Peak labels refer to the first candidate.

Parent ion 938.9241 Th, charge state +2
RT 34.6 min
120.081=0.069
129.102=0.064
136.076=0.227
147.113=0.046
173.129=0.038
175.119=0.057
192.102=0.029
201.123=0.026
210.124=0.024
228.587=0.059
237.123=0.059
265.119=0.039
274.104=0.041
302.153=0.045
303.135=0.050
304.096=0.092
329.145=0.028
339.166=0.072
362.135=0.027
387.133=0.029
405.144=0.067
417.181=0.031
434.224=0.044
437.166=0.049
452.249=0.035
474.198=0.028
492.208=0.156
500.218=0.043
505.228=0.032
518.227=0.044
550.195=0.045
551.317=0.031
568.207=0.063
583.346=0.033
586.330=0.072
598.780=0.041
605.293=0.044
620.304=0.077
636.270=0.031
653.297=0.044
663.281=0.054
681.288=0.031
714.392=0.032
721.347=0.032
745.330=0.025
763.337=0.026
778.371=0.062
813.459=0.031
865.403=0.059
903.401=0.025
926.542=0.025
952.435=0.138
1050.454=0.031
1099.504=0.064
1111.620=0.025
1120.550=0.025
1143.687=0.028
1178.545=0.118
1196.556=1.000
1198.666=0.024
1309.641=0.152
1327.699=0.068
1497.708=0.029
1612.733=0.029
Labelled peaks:
  147.113 y1 +K
  434.224 y4 +GTE
  620.304 y5 +W
  721.347 y6 +T
  778.371 y7 +G
  865.403 y8 +S
  952.435 y9 +S
  1099.504 y10 +F
  1196.556 y11 +P
  598.780 y11²⁺
  1309.641 y12 +L
  1497.708 y14 +GM
  1612.733 y15 +D
  265.119 b2 +YT
  437.166 b4 +DG
  568.207 b5 +M
  681.288 b6 +L
  129.102 y1-H2O
  1178.545 y11-H2O
  362.135 b3-H2O
  550.195 b5-H2O
  663.281 b6-H2O
  237.123 a2
  653.297 a6
  274.104 TDG internal
  302.153 GML internal
  304.096 DGM internal
  405.144 TDGM internal
  417.181 DGML internal
  474.198 WGTE internal
  120.081 F immonium
  136.076 Y immonium
Call: YTDGMLPFSSGTWGTEK
ID confidence: 0.99
Not ruled out: nothing close
Chemical formula: C84H121N19O28S; Theoretical neutral mass: 1875.8349 Da; Precursor error: -0.7 ppm; Bond coverage: 13 of 16; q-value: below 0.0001; Protein's organism: Homo sapiens; Observed mass: 1875.834 Da

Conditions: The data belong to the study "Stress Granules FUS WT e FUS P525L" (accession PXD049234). Derived from Homo sapiens. Sample details: material: stress granule immunoprecipitate; genotype: FUS P525L; treatment: anti-GFP pull-down (GFP-G3BP1); stress: sodium arsenite 0.5 mM. The proteins had been digested by trypsin. Setup: Orbitrap Exploris 480, HCD.